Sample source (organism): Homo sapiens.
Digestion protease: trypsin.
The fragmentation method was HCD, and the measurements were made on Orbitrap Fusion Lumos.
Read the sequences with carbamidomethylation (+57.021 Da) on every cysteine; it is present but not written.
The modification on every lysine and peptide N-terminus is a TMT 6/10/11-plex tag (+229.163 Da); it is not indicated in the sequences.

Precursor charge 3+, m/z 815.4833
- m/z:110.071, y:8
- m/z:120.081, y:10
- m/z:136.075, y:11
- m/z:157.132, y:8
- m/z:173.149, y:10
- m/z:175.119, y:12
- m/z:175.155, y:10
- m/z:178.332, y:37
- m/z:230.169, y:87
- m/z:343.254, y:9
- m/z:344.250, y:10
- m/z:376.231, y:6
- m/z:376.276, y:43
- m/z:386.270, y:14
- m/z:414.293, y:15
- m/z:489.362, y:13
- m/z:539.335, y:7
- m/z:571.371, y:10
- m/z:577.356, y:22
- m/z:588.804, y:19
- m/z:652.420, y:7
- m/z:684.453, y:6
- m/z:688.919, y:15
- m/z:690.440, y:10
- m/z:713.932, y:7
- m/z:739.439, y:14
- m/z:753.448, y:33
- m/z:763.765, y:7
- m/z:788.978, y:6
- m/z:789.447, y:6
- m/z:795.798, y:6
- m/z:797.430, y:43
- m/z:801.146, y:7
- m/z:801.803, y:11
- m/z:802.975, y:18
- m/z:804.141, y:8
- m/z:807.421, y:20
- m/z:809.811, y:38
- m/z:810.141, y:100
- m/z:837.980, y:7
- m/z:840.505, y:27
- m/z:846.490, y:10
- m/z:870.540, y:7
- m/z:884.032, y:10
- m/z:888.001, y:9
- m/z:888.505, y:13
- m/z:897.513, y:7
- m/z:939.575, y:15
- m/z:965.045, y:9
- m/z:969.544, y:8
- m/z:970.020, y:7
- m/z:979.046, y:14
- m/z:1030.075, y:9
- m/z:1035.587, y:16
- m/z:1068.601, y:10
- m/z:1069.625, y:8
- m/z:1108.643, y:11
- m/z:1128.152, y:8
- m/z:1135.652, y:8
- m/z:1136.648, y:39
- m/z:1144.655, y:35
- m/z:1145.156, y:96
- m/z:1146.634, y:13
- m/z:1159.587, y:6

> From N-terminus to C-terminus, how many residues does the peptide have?
A total of 14 residues.

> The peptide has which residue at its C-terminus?
Lysine, written K.

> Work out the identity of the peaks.
imm(Y) = 136.075, intact tag = 230.169, y1 = 376.276, b1 = 386.270, y2 = 489.362, y3 = 652.420, b7^2 = 688.919, b8^2 = 753.448, b9^2 = 802.975, b4 = 807.421, prec-17^3 = 809.811, prec-17^3 13C = 810.141, b10-17^2 = 837.980, y5 = 840.505, b10^2 = 846.490, y11^2 = 884.032, b11-18^2 = 888.001, b11-17^2 = 888.505, y6 = 939.575, b12-18^2 = 969.544, b12-17^2 = 970.020, y13^2 = 1030.075, y7 = 1068.601

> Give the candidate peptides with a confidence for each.
RYEEIVKEVSTYIK
Probability correct: 0.99

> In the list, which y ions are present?
y1, y2, y3, y5, y6, y7, y11 and y13.

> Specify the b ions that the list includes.
b1, b4, b7, b8, b9 and b10.

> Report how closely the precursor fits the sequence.
Error -0.6 ppm vs. calculated m/z 815.4838.

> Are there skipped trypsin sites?
Cleavage was missed after R1 and K7, for a total of 2.